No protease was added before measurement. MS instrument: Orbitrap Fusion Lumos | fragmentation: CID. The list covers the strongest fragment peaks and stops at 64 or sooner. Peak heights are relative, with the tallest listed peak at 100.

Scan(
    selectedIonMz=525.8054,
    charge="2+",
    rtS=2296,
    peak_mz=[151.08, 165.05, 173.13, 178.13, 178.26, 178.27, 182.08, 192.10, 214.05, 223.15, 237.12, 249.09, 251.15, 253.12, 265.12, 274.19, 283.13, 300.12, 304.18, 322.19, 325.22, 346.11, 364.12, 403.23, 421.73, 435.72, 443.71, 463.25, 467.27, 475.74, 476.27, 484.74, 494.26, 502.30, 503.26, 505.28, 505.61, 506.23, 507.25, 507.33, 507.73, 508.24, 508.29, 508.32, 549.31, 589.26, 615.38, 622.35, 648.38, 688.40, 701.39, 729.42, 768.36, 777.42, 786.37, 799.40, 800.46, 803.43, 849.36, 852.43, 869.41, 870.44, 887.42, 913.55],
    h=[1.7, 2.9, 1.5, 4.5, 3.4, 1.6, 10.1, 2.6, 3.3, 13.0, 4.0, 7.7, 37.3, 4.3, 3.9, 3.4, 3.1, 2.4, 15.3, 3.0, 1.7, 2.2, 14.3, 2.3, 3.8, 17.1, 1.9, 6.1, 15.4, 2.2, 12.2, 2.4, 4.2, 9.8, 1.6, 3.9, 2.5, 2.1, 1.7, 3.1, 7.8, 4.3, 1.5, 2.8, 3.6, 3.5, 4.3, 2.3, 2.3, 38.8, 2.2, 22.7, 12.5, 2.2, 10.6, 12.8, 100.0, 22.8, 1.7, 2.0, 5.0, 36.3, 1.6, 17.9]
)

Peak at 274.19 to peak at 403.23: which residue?
The separation is 129.04, consistent with glutamate (E) at residue mass 129.04.

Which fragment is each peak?
y2 +RV = 274.19; y3 +E = 403.23; y4 +V = 502.30; y5 +I = 615.38; y6 +N = 729.42; y7 +A = 800.46; y8 +L = 913.55; b2 +HL = 251.15; b3 +A = 322.19; b5 +NI = 549.31; b6 +V = 648.38; b7 +E = 777.42; b8++ +R = 467.27; b3-H2O = 304.18; a2 = 223.15

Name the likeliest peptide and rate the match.
1) HLANIVERV 99%
Another precursor seems to contribute: TM(+15.99)DPKPLAY (2+, m/z 526.26): y1 = 182.08; b2 = 249.09; y2 = 253.12; b3 = 364.12; y4 = 463.25; b5 = 589.26; y6 = 688.40; b7 = 799.40; y7 = 803.43; b8 = 870.44